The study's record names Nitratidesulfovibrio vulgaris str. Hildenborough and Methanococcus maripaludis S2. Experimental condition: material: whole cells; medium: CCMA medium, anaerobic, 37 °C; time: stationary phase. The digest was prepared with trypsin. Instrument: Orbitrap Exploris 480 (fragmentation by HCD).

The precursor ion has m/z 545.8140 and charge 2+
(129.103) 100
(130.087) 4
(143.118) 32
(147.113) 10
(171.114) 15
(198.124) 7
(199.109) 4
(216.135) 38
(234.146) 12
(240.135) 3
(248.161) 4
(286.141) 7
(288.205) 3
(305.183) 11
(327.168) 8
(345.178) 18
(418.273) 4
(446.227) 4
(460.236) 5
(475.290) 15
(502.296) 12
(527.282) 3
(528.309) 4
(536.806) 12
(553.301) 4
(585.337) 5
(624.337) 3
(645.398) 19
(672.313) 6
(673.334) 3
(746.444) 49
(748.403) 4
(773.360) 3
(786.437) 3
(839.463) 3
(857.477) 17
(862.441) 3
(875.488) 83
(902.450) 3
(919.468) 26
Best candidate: SKETVAGLASK
How sure: 99%
PTMs: none; Matched intensity: 76%; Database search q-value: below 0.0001; Protein match: Peptidase, M16 family (DVU_1430, Q72C54); Position in protein: 375-385; Protein's organism: Nitratidesulfovibrio vulgaris
Peak identities:
147.113: y1
234.146: y2
305.183: y3
475.290: y5
645.398: y7
746.444: y8
875.488: y9
502.296: y10(2+)
216.135: b2
345.178: b3
446.227: b4
786.437: b8
857.477: b9
129.103: y1-H2O
130.087: y1-NH3
198.124: b2-H2O
199.109: b2-NH3
327.168: b3-H2O
527.282: b5-H2O
839.463: b9-H2O
536.806: p-H2O(2+)
Further peaks fit a co-eluting peptide: AVGNYSHITK (2+, m/z 545.29): b2 171.114, y2 248.161, y5 585.337, y6 748.403, y7 862.441, y8 919.468